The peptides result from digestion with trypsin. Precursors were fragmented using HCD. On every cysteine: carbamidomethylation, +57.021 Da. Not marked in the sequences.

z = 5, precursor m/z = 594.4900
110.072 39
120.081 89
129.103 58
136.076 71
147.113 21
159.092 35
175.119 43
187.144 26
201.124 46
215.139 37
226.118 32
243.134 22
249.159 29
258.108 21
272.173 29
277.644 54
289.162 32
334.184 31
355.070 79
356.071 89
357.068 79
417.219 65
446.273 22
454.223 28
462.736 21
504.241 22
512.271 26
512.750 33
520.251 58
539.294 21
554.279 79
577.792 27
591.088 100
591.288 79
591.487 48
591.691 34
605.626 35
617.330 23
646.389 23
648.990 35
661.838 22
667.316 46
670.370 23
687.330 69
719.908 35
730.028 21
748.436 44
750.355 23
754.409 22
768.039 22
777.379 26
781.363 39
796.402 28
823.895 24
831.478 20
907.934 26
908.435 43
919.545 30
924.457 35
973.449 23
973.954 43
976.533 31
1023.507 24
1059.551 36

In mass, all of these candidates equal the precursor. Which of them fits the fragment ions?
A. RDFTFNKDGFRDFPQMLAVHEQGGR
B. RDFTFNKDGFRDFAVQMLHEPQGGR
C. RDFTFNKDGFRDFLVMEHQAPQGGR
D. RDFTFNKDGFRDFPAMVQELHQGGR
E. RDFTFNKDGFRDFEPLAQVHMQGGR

RDFTFNKDGFRDFPAMVQELHQGGR, labeled D.

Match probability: 99%
What each peak is: 110.072 is immonium H, 120.081 is immonium F, 175.119 is y1, 215.139 is internal EL-CO, 243.134 is internal EL, 258.108 is internal QE, 277.644 is y5++, 289.162 is y3, 334.184 is y6++, 417.219 is y4, 454.223 is y8-NH3++, 462.736 is y8++, 512.271 is y9++, 512.750 is b8++, 520.251 is b4, 554.279 is y5, 577.792 is y10++, 591.088 is precursor-NH3^5, 591.288 is precursor-NH3^5 13C, 591.487 is precursor-NH3^5 13C2, 591.691 is precursor-NH3^5 13C3, 605.626 is b15+++, 648.990 is y17+++, 661.838 is y12++, 667.316 is b5, 687.330 is y18+++, 730.028 is y19+++, 750.355 is b12++, 781.363 is b6, 796.402 is y7, 823.895 is b13++, 907.934 is b15++, 908.435 is b15++ 13C, 924.457 is y8, 973.449 is b16++, 973.954 is b16++ 13C